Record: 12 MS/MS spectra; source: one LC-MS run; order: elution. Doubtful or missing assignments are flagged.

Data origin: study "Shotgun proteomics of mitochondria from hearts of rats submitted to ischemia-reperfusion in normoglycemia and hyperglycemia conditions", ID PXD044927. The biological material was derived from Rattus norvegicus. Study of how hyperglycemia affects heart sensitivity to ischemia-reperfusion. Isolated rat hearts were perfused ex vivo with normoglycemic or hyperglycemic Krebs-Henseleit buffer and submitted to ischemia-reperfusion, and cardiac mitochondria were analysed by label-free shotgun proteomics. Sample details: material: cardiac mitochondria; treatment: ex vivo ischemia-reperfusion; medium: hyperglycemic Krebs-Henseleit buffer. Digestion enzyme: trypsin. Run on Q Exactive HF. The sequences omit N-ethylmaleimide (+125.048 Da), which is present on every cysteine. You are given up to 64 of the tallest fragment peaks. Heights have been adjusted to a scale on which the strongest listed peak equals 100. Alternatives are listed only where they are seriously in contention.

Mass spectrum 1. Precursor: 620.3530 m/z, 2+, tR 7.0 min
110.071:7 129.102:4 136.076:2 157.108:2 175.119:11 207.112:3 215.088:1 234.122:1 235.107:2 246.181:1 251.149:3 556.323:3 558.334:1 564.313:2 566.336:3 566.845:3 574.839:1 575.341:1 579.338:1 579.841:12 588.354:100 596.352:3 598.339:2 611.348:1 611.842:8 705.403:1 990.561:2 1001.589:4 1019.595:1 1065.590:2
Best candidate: RAVTPAPPM(+15.99)KR - 0.60
Interpreted peaks:
110.071 7 ?
129.102 4 ?
136.076 2 ?
157.108 2 y1-H2O
175.119 11 y1
207.112 3 ?
215.088 1 ?
234.122 1 ?
235.107 2 ?
246.181 1 ?
251.149 3 ?
556.323 3 ?
558.334 1 ?
564.313 2 ?
566.336 3 ?
566.845 3 ?
574.839 1 ?
575.341 1 ?
579.338 1 ?
579.841 12 ?
588.354 100 precursor-CH4SO++
596.352 3 b6
598.339 2 ?
611.348 1 precursor-H2O++
611.842 8 precursor-NH3++
705.403 1 ?
990.561 2 ?
1001.589 4 b10-CH4SO
1019.595 1 y10-CH4SO
1065.590 2 b10

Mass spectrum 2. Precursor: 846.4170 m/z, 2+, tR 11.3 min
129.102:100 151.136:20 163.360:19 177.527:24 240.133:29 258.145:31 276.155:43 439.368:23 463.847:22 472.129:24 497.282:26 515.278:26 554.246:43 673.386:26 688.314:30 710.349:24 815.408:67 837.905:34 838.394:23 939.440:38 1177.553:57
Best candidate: SGEKITHTGQVYDEK - 0.90
Interpreted peaks:
129.102 100 y1-H2O
151.136 20 ?
163.360 19 ?
177.527 24 ?
240.133 29 ?
258.145 31 y2-H2O
276.155 43 y2
439.368 23 ?
463.847 22 ?
472.129 24 ?
497.282 26 ?
515.278 26 b5
554.246 43 y4
673.386 26 ?
688.314 30 ?
710.349 24 ?
815.408 67 ?
837.905 34 precursor-NH3++
838.394 23 y7
939.440 38 y8
1177.553 57 y10

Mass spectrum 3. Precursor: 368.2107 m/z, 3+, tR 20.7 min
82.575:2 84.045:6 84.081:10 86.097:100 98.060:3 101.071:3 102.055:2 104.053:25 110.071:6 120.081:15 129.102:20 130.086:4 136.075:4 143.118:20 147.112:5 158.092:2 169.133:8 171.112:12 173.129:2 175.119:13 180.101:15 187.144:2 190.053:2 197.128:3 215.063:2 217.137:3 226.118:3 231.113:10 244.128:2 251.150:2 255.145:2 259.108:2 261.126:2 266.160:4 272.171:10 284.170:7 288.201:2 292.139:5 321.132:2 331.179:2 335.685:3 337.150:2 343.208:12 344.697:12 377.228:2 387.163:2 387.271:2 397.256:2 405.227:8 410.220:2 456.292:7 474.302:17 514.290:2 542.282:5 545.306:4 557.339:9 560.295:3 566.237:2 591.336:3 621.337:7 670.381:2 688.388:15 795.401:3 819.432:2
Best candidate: IGIMPGHIHK - 0.99
Interpreted peaks:
82.575 2 ?
84.045 6 ?
84.081 10 immonium K-NH3
86.097 100 immonium L/I
98.060 3 ?
101.071 3 ?
102.055 2 ?
104.053 25 immonium M
110.071 6 immonium H
120.081 15 ?
129.102 20 y1-H2O
130.086 4 y1-NH3
136.075 4 ?
143.118 20 a2
147.112 5 y1
158.092 2 ?
169.133 8 ?
171.112 12 b2
173.129 2 ?
175.119 13 ?
180.101 15 ?
187.144 2 ?
190.053 2 ?
197.128 3 ?
215.063 2 ?
217.137 3 ?
226.118 3 ?
231.113 10 ?
244.128 2 ?
251.150 2 int(HI)
255.145 2 ?
259.108 2 ?
261.126 2 ?
266.160 4 y2-H2O
272.171 10 ?
284.170 7 y2
288.201 2 ?
292.139 5 int(PGH)
321.132 2 ?
331.179 2 ?
335.685 3 ?
337.150 2 ?
343.208 12 ?
344.697 12 y6++
377.228 2 ?
387.163 2 ?
387.271 2 ?
397.256 2 y3
405.227 8 int(PGHI)
410.220 2 y7++
456.292 7 ?
474.302 17 ?
514.290 2 ?
542.282 5 int(PGHIH)
545.306 4 ?
557.339 9 ?
560.295 3 ?
566.237 2 ?
591.336 3 y5
621.337 7 ?
670.381 2 ?
688.388 15 y6
795.401 3 ?
819.432 2 y7

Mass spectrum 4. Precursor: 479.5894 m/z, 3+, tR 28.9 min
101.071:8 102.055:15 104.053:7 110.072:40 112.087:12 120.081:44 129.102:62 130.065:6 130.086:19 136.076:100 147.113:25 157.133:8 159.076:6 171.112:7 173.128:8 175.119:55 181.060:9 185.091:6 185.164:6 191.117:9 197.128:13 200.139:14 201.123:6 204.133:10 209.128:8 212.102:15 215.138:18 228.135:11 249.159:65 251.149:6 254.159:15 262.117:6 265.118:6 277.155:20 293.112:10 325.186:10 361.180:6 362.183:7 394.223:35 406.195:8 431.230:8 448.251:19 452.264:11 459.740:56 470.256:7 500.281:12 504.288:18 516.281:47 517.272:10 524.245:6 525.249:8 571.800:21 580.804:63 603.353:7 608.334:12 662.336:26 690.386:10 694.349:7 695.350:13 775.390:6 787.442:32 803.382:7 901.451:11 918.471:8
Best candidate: LYEIGGGTSEVRR - 0.99
Interpreted peaks:
101.071 8 ?
102.055 15 immonium E
104.053 7 ?
110.072 40 ?
112.087 12 immonium R-NH3
120.081 44 ?
129.102 62 ?
130.065 6 ?
130.086 19 ?
136.076 100 immonium Y
147.113 25 ?
157.133 8 ?
159.076 6 int(GT)
171.112 7 int(IG)
173.128 8 ?
175.119 55 y1
181.060 9 ?
185.091 6 ?
185.164 6 ?
191.117 9 ?
197.128 13 ?
200.139 14 ?
201.123 6 ?
204.133 10 ?
209.128 8 ?
212.102 15 ?
215.138 18 ?
228.135 11 int(IGG)
249.159 65 a2
251.149 6 ?
254.159 15 ?
262.117 6 ?
265.118 6 int(YE-CO)
277.155 20 b2
293.112 10 int(YE)
325.186 10 ?
361.180 6 ?
362.183 7 ?
394.223 35 ?
406.195 8 b3
431.230 8 y8++
448.251 19 ?
452.264 11 ?
459.740 56 y9++
470.256 7 ?
500.281 12 ?
504.288 18 ?
516.281 47 y10++
517.272 10 ?
524.245 6 ?
525.249 8 ?
571.800 21 y11-H2O++
580.804 63 y11++
603.353 7 ?
608.334 12 ?
662.336 26 y12++
690.386 10 ?
694.349 7 ?
695.350 13 ?
775.390 6 ?
787.442 32 ?
803.382 7 ?
901.451 11 y9-NH3
918.471 8 y9

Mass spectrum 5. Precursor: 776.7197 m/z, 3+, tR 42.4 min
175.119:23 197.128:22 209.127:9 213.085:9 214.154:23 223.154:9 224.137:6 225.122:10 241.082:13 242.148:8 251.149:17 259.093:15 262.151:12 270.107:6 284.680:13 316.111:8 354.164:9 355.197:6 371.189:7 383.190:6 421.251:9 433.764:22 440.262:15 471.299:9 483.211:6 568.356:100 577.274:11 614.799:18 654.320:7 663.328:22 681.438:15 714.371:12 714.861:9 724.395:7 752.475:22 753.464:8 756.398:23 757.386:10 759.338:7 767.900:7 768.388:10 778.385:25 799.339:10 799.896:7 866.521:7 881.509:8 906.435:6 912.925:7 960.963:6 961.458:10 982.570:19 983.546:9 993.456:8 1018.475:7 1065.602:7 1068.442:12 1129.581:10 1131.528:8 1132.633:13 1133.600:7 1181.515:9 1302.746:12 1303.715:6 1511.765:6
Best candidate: QLEEETSPDGIM(+15.99)TEALPPARK - 0.90
Interpreted peaks:
175.119 23 ?
197.128 22 ?
209.127 9 ?
213.085 9 int(PD)
214.154 23 a2
223.154 9 ?
224.137 6 b2-H2O
225.122 10 b2-NH3
241.082 13 int(EE-H2O)
242.148 8 b2
251.149 17 ?
259.093 15 int(EE)
262.151 12 ?
270.107 6 int(PDG)
284.680 13 y5++
316.111 8 ?
354.164 9 b3-NH3
355.197 6 ?
371.189 7 b3
383.190 6 int(PDGI)
421.251 9 ?
433.764 22 ?
440.262 15 ?
471.299 9 y4
483.211 6 b4-NH3
568.356 100 y5
577.274 11 ?
614.799 18 ?
654.320 7 ?
663.328 22 ?
681.438 15 y6
714.371 12 ?
714.861 9 ?
724.395 7 y14-CH4SO++
752.475 22 y7
753.464 8 ?
756.398 23 y14++
757.386 10 ?
759.338 7 ?
767.900 7 ?
768.388 10 ?
778.385 25 ?
799.339 10 b7-H2O
799.896 7 y15++
866.521 7 ?
881.509 8 y8
906.435 6 y17-NH3++
912.925 7 ?
960.963 6 ?
961.458 10 ?
982.570 19 y9
983.546 9 ?
993.456 8 ?
1018.475 7 ?
1065.602 7 y10-CH4SO
1068.442 12 b10-H2O
1129.581 10 y10
1131.528 8 ?
1132.633 13 ?
1133.600 7 ?
1181.515 9 b11-H2O
1302.746 12 ?
1303.715 6 ?
1511.765 6 y14

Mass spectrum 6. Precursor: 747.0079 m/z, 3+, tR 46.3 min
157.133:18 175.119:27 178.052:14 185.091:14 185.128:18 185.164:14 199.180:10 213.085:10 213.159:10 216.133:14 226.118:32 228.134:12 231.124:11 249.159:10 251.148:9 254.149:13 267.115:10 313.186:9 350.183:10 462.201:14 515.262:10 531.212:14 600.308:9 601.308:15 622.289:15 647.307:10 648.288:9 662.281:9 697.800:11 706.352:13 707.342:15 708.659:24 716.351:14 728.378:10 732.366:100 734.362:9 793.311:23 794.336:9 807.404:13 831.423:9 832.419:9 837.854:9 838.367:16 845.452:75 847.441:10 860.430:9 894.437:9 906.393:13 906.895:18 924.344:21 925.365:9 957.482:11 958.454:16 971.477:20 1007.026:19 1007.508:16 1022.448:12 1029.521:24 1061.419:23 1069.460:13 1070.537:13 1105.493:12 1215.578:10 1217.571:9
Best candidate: DPSKHSVGELQHMMAECSK - 0.90
Interpreted peaks:
157.133 18 ?
175.119 27 ?
178.052 14 ?
185.091 14 a2
185.128 18 ?
185.164 14 ?
199.180 10 ?
213.085 10 b2
213.159 10 ?
216.133 14 y2-H2O
226.118 32 ?
228.134 12 ?
231.124 11 ?
249.159 10 ?
251.148 9 ?
254.149 13 ?
267.115 10 ?
313.186 9 ?
350.183 10 ?
462.201 14 y3
515.262 10 ?
531.212 14 y8++
600.308 9 ?
601.308 15 ?
622.289 15 ?
647.307 10 ?
648.288 9 ?
662.281 9 y5
697.800 11 ?
706.352 13 ?
707.342 15 ?
708.659 24 y18+++
716.351 14 ?
728.378 10 ?
732.366 100 ?
734.362 9 ?
793.311 23 y6
794.336 9 y13++
807.404 13 ?
831.423 9 ?
832.419 9 ?
837.854 9 y14++
838.367 16 ?
845.452 75 ?
847.441 10 ?
860.430 9 ?
894.437 9 ?
906.393 13 y15++
906.895 18 y15++ 13C
924.344 21 y7
925.365 9 ?
957.482 11 ?
958.454 16 ?
971.477 20 ?
1007.026 19 ?
1007.508 16 ?
1022.448 12 ?
1029.521 24 ?
1061.419 23 y8
1069.460 13 ?
1070.537 13 ?
1105.493 12 ?
1215.578 10 ?
1217.571 9 ?

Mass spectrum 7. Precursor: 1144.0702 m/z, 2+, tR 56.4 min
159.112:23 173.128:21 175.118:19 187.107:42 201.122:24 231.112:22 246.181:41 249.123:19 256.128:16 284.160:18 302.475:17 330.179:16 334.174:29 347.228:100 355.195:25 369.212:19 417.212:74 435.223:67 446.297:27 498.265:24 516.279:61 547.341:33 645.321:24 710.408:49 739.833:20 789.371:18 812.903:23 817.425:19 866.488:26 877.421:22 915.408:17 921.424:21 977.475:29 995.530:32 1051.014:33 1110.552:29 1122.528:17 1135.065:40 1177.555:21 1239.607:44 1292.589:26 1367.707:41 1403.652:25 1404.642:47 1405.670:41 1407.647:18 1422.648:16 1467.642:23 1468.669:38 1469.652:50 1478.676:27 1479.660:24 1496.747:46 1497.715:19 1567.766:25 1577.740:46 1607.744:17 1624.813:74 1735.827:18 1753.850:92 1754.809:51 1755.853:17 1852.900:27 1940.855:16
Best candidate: SVFTVEGAEKEDEGVYTVTVK - 0.99
Interpreted peaks:
159.112 23 a2
173.128 21 int(TV-CO)
175.118 19 ?
187.107 42 b2
201.122 24 int(TV)
231.112 22 int(FT-H2O)
246.181 41 y2
249.123 19 int(FT)
256.128 16 ?
284.160 18 ?
302.475 17 ?
330.179 16 ?
334.174 29 b3
347.228 100 y3
355.195 25 ?
369.212 19 ?
417.212 74 b4-H2O
435.223 67 b4
446.297 27 y4
498.265 24 ?
516.279 61 b5-H2O
547.341 33 y5
645.321 24 b6-H2O
710.408 49 y6
739.833 20 b14++
789.371 18 b15++
812.903 23 y15++
817.425 19 ?
866.488 26 y8
877.421 22 y16++
915.408 17 ?
921.424 21 b17++
977.475 29 y18++
995.530 32 y9
1051.014 33 y19++
1110.552 29 y10
1122.528 17 ?
1135.065 40 precursor-H2O++
1177.555 21 b11
1239.607 44 y11
1292.589 26 b12
1367.707 41 y12
1403.652 25 b13-H2O
1404.642 47 b13-NH3
1405.670 41 ?
1407.647 18 ?
1422.648 16 ?
1467.642 23 ?
1468.669 38 ?
1469.652 50 ?
1478.676 27 b14
1479.660 24 ?
1496.747 46 y13
1497.715 19 ?
1567.766 25 y14
1577.740 46 b15
1607.744 17 ?
1624.813 74 y15
1735.827 18 y16-H2O
1753.850 92 y16
1754.809 51 ?
1755.853 17 ?
1852.900 27 y17
1940.855 16 ?

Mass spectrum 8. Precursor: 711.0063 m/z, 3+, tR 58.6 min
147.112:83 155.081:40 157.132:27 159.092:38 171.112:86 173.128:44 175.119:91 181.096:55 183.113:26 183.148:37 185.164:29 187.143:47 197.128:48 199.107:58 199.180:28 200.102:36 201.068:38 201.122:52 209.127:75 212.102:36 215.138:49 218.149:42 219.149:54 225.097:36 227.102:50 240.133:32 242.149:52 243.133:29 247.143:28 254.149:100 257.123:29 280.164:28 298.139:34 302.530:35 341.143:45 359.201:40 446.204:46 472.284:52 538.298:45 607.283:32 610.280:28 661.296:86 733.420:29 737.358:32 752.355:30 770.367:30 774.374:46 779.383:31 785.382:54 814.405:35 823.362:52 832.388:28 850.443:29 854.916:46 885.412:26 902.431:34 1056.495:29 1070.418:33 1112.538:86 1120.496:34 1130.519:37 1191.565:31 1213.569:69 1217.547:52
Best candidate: AAVPTVSDQAAAM(+15.99)QLSQCAK - 0.90
Interpreted peaks:
147.112 83 y1
155.081 40 ?
157.132 27 ?
159.092 38 ?
171.112 86 ?
173.128 44 ?
175.119 91 ?
181.096 55 ?
183.113 26 ?
183.148 37 ?
185.164 29 ?
187.143 47 ?
197.128 48 ?
199.107 58 ?
199.180 28 ?
200.102 36 ?
201.068 38 ?
201.122 52 y2-NH3
209.127 75 ?
212.102 36 ?
215.138 49 ?
218.149 42 y2
219.149 54 ?
225.097 36 ?
227.102 50 ?
240.133 32 ?
242.149 52 b3
243.133 29 ?
247.143 28 ?
254.149 100 ?
257.123 29 ?
280.164 28 ?
298.139 34 ?
302.530 35 ?
341.143 45 ?
359.201 40 ?
446.204 46 y3
472.284 52 ?
538.298 45 ?
607.283 32 ?
610.280 28 ?
661.296 86 y5
733.420 29 ?
737.358 32 ?
752.355 30 ?
770.367 30 ?
774.374 46 y6
779.383 31 ?
785.382 54 ?
814.405 35 ?
823.362 52 ?
832.388 28 ?
850.443 29 ?
854.916 46 ?
885.412 26 y7-NH3
902.431 34 y7
1056.495 29 ?
1070.418 33 ?
1112.538 86 ?
1120.496 34 y9
1130.519 37 ?
1191.565 31 y10
1213.569 69 ?
1217.547 52 ?

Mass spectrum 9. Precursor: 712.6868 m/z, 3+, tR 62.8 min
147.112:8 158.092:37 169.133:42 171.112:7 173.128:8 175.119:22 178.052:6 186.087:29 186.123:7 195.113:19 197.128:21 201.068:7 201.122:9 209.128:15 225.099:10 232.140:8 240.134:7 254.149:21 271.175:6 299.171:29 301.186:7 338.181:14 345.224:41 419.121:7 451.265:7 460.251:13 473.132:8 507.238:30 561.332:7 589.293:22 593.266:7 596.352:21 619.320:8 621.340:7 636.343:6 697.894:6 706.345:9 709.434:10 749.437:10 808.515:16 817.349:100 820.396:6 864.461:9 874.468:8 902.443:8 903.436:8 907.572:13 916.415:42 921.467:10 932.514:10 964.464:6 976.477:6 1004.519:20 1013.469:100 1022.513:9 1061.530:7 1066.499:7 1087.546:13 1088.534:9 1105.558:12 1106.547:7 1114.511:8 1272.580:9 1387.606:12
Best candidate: NALISHLDGTTPVCEDIGR - 0.99
Interpreted peaks:
147.112 8 ?
158.092 37 a2
169.133 42 int(PV-CO)
171.112 7 int(IG)
173.128 8 int(IS-CO)
175.119 22 y1
178.052 6 ?
186.087 29 b2
186.123 7 ?
195.113 19 ?
197.128 21 int(PV)
201.068 7 ?
201.122 9 int(IS)
209.128 15 ?
225.099 10 int(SH)
232.140 8 y2
240.134 7 ?
254.149 21 ?
271.175 6 a3
299.171 29 b3
301.186 7 ?
338.181 14 int(ISH)
345.224 41 y3
419.121 7 ?
451.265 7 int(LISH)
460.251 13 y4
473.132 8 int(CED)
507.238 30 y8++
561.332 7 ?
589.293 22 y5
593.266 7 ?
596.352 21 ?
619.320 8 b6-NH3
621.340 7 ?
636.343 6 b6
697.894 6 ?
706.345 9 ?
709.434 10 ?
749.437 10 b7
808.515 16 ?
817.349 100 y6
820.396 6 ?
864.461 9 b8
874.468 8 ?
902.443 8 ?
903.436 8 ?
907.572 13 ?
916.415 42 y7
921.467 10 b9
932.514 10 ?
964.464 6 ?
976.477 6 ?
1004.519 20 b10-H2O
1013.469 100 y8
1022.513 9 b10
1061.530 7 ?
1066.499 7 ?
1087.546 13 ?
1088.534 9 ?
1105.558 12 b11-H2O
1106.547 7 b11-NH3
1114.511 8 y9
1272.580 9 y11
1387.606 12 y12

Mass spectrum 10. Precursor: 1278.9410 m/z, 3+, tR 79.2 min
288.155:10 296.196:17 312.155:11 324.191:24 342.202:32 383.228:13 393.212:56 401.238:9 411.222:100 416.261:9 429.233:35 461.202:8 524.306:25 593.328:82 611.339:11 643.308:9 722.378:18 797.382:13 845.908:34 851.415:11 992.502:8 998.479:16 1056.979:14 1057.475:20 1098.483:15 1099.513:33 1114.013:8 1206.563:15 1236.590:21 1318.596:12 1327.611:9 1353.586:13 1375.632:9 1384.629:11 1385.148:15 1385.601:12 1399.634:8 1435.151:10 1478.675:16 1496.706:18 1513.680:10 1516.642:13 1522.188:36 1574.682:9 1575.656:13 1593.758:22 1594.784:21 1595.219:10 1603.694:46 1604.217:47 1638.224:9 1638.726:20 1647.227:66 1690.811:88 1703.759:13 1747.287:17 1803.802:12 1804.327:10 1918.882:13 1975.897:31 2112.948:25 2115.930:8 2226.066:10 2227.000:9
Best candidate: EVLSISYSSTNLEWLHGCPPPYHTFEEPSYVK - 0.99
Interpreted peaks:
288.155 10 int(SIS)
296.196 17 ?
312.155 11 ?
324.191 24 b3-H2O
342.202 32 b3
383.228 13 ?
393.212 56 ?
401.238 9 a4
411.222 100 b4-H2O
416.261 9 ?
429.233 35 b4
461.202 8 ?
524.306 25 b5-H2O
593.328 82 y5
611.339 11 b6-H2O
643.308 9 ?
722.378 18 y6
797.382 13 y13++
845.908 34 y14++
851.415 11 y7
992.502 8 ?
998.479 16 y8
1056.979 14 y17++
1057.475 20 y17++ 13C
1098.483 15 ?
1099.513 33 y9
1114.013 8 ?
1206.563 15 y19++
1236.590 21 y10
1318.596 12 y21-H2O++
1327.611 9 y21++
1353.586 13 ?
1375.632 9 y22-H2O++
1384.629 11 y22++
1385.148 15 ?
1385.601 12 ?
1399.634 8 y11
1435.151 10 y23++
1478.675 16 y24++
1496.706 18 y12
1513.680 10 y25-NH3++
1516.642 13 ?
1522.188 36 y25++
1574.682 9 ?
1575.656 13 ?
1593.758 22 y13
1594.784 21 ?
1595.219 10 y26-NH3++
1603.694 46 ?
1604.217 47 ?
1638.224 9 y27-H2O++
1638.726 20 y27-NH3++
1647.227 66 y27++
1690.811 88 y14
1703.759 13 y28++
1747.287 17 y29++
1803.802 12 ?
1804.327 10 ?
1918.882 13 y15
1975.897 31 y16
2112.948 25 y17
2115.930 8 ?
2226.066 10 y18
2227.000 9 ?

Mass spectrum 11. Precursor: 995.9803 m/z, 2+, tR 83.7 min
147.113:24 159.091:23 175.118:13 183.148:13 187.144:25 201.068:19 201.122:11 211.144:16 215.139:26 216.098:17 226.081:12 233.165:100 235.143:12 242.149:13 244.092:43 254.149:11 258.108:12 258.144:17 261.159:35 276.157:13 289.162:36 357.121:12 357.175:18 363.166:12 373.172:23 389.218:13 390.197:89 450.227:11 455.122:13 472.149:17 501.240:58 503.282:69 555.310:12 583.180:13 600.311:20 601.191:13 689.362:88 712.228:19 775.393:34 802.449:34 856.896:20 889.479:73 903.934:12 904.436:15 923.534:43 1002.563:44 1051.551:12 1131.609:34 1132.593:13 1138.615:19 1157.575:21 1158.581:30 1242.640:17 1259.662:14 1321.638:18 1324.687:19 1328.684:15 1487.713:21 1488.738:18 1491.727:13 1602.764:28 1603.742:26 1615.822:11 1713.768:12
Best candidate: FLQDCQELSLWINEK - 0.99
Interpreted peaks:
147.113 24 y1
159.091 23 immonium W
175.118 13 ?
183.148 13 ?
187.144 25 ?
201.068 19 ?
201.122 11 int(LS)
211.144 16 ?
215.139 26 ?
216.098 17 int(QD-CO)
226.081 12 ?
233.165 100 a2
235.143 12 ?
242.149 13 int(LQ)
244.092 43 int(QD)
254.149 11 ?
258.108 12 int(QE)
258.144 17 y2-H2O
261.159 35 b2
276.157 13 y2
289.162 36 ?
357.121 12 int(CQ)
357.175 18 int(LQD)
363.166 12 ?
373.172 23 y3-NH3
389.218 13 b3
390.197 89 y3
450.227 11 ?
455.122 13 ?
472.149 17 int(QDC)
501.240 58 ?
503.282 69 y4
555.310 12 ?
583.180 13 ?
600.311 20 ?
601.191 13 int(DCQE)
689.362 88 y5
712.228 19 ?
775.393 34 ?
802.449 34 y6
856.896 20 y13-H2O++
889.479 73 y7
903.934 12 ?
904.436 15 ?
923.534 43 ?
1002.563 44 y8
1051.551 12 ?
1131.609 34 y9
1132.593 13 ?
1138.615 19 ?
1157.575 21 ?
1158.581 30 ?
1242.640 17 y10-NH3
1259.662 14 y10
1321.638 18 ?
1324.687 19 ?
1328.684 15 ?
1487.713 21 y11
1488.738 18 ?
1491.727 13 ?
1602.764 28 y12
1603.742 26 ?
1615.822 11 ?
1713.768 12 y13-NH3

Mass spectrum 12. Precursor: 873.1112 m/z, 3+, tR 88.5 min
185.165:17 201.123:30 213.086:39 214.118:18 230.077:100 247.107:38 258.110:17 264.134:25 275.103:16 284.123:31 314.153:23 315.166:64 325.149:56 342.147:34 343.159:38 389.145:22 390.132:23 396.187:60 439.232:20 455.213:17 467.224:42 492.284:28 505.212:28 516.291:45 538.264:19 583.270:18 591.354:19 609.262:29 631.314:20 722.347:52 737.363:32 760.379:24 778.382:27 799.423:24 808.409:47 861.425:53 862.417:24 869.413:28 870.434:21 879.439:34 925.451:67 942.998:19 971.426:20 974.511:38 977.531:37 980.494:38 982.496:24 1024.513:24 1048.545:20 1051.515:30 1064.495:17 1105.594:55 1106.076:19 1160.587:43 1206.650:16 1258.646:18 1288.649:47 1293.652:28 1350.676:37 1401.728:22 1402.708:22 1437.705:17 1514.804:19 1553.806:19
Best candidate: DGGIPADPNNIFLSTGASDAIVTMLK - 0.90
Interpreted peaks:
185.165 17 ?
201.123 30 ?
213.086 39 ?
214.118 18 ?
230.077 100 b3
247.107 38 ?
258.110 17 ?
264.134 25 ?
275.103 16 ?
284.123 31 int(PAD)
314.153 23 ?
315.166 64 a4
325.149 56 b4-H2O
342.147 34 ?
343.159 38 b4
389.145 22 ?
390.132 23 ?
396.187 60 ?
439.232 20 int(PNNI)
455.213 17 ?
467.224 42 ?
492.284 28 y4
505.212 28 ?
516.291 45 ?
538.264 19 ?
583.270 18 ?
591.354 19 y5
609.262 29 int(PADPNN)
631.314 20 ?
722.347 52 ?
737.363 32 ?
760.379 24 ?
778.382 27 ?
799.423 24 ?
808.409 47 ?
861.425 53 ?
862.417 24 ?
869.413 28 ?
870.434 21 ?
879.439 34 ?
925.451 67 ?
942.998 19 ?
971.426 20 ?
974.511 38 ?
977.531 37 y9
980.494 38 ?
982.496 24 ?
1024.513 24 ?
1048.545 20 ?
1051.515 30 ?
1064.495 17 b11
1105.594 55 y11
1106.076 19 ?
1160.587 43 ?
1206.650 16 y12
1258.646 18 ?
1288.649 47 ?
1293.652 28 y13
1350.676 37 ?
1401.728 22 ?
1402.708 22 ?
1437.705 17 ?
1514.804 19 ?
1553.806 19 y15